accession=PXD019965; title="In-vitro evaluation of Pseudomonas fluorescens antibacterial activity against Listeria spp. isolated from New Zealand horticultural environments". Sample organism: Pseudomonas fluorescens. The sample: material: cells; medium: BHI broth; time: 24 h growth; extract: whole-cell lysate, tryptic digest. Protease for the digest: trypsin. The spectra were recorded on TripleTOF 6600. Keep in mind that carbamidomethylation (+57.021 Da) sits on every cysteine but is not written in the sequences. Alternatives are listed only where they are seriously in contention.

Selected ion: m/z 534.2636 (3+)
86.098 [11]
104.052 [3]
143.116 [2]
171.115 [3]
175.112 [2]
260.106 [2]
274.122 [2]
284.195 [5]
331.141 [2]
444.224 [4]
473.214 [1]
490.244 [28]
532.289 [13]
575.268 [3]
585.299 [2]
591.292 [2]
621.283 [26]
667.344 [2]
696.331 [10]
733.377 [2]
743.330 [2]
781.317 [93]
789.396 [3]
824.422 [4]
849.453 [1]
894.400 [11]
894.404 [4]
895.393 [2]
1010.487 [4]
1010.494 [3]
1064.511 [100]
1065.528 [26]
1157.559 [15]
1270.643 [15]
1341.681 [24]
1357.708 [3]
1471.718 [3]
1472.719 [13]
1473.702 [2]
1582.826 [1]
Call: GAMALFGEKYGDSVR
Reliability: firm
Modified residues: none | Monoisotopic mass: 1599.7715 Da | Backbone bonds with an ion: 7 of 14 | Stretches of unproven order: G1-A2, G7-E8, Y10-R15
Assigned peaks: imm(L/I) at 86.098, imm(M) at 104.052, b(3) at 260.106, int(AMA) at 274.122, b(4) at 331.141, b(5) at 444.224, b(6) at 591.292, y(6) at 696.331, y(7) at 824.422, y(9) at 1010.494, y(10) at 1157.559, y(11) at 1270.643, y(12) at 1341.681, y(13) at 1472.719
Another precursor seems to contribute: GLICMPMSR, charge 2, m/z 532.76; its peaks: b(3) at 284.195, y(4) at 490.244, b(5) at 575.268, y(5) at 621.283, y(6) at 781.317, y(7) at 894.400